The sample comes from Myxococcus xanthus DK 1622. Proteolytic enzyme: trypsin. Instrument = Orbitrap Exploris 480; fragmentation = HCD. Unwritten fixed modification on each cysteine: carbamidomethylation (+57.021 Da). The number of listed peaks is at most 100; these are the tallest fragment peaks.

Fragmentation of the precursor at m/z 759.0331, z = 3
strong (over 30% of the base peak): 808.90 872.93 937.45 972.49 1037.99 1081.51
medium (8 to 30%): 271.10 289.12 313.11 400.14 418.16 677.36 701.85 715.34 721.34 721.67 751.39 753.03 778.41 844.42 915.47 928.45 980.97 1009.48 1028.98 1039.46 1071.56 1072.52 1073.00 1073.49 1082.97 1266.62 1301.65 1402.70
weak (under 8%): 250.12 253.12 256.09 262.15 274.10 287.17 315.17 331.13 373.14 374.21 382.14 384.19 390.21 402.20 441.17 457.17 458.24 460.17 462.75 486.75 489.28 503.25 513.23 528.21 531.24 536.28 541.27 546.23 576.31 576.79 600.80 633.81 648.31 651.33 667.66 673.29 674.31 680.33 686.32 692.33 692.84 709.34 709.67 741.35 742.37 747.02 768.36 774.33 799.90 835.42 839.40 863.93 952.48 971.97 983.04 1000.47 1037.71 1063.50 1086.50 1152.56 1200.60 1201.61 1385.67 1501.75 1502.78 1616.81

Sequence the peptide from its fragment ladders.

Precursor at m/z 759.0331 and 3+, hence neutral mass 2274.077 Da.

y series, read from the C-terminus, beginning at water plus a proton (19.018):
y2 262.15: +243.13 = a gap consistent with D + K, or R + S
y3 390.21: +128.06 = Q
y4 489.28: +99.07 = V
y5 576.31: +87.03 = S
y6 677.36: +101.05 = T
y7 778.41: +101.05 = T
y8 915.47: +137.06 = H
y9 972.49: +57.02 = G
y10 1071.56: +99.07 = V
y11 1200.60: +129.04 = E
y12 1301.65: +101.05 = T
y13 1402.70: +101.05 = T
y14 1501.75: +99.05 = V
Step from the last y ion to MH+: 773.33 = an unassigned stretch

b-ion series, N-terminus onward, starting at 1.007 (a proton):
b ion 315.17: +314.16 = a gap consistent with K + W
b ion 402.20: +87.03 = S
b ion 531.24: +129.04 = E
b ion 774.33: +243.09 = a gap consistent with D + Q, or E + N, or G + W

These singly charged ions give only part of the sequence: [314.16]SE[243.09]VTTEVGHTTSVQ[243.13].

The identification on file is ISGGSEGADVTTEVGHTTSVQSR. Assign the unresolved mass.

314.16: ISGG, 314.159 by calculation
243.09: GAD, 243.086 by calculation
243.13: SR, 243.133 by calculation
Calculated mass 2274.072 Da; observed 2274.077 Da.

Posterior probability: 99%
Peak identities: y2 = 262.15, y3 = 390.21, y4 = 489.28, y5 = 576.31, y6 = 677.36, y7 = 778.41, y8 = 915.47, y8²⁺ = 458.24, y9 = 972.49, y9²⁺ = 486.75, y10 = 1071.56, y10²⁺ = 536.28, y11 = 1200.60, y11²⁺ = 600.80, y12 = 1301.65, y12²⁺ = 651.33, y13 = 1402.70, y13²⁺ = 701.85, y14 = 1501.75, y14²⁺ = 751.39, y15 = 1616.81, y15²⁺ = 808.90, y16²⁺ = 844.42, y17²⁺ = 872.93, y18²⁺ = 937.45, y19²⁺ = 980.97, y20²⁺ = 1009.48, y21²⁺ = 1037.99, y21³⁺ = 692.33, y22²⁺ = 1081.51, y22³⁺ = 721.34, b4 = 315.17, b5 = 402.20, b6 = 531.24, b9 = 774.33, y13-NH3 = 1385.67, y15-H2O²⁺ = 799.90, y16-H2O²⁺ = 835.42, y17-H2O²⁺ = 863.93, y18-H2O²⁺ = 928.45, y19-H2O²⁺ = 971.97, y20-H2O²⁺ = 1000.47, y21-H2O²⁺ = 1028.98, y22-NH3²⁺ = 1073.00, b5-H2O = 384.19, b6-H2O = 513.23, a4 = 287.17, a5 = 374.21, a6 = 503.25, precursor-H2O³⁺ = 753.03, GSE-H2O internal = 256.09, GSE internal = 274.10, SGGS internal = 289.12, GGSE internal = 331.13, EGAD internal = 373.14, y22³⁺ iso1 = 721.67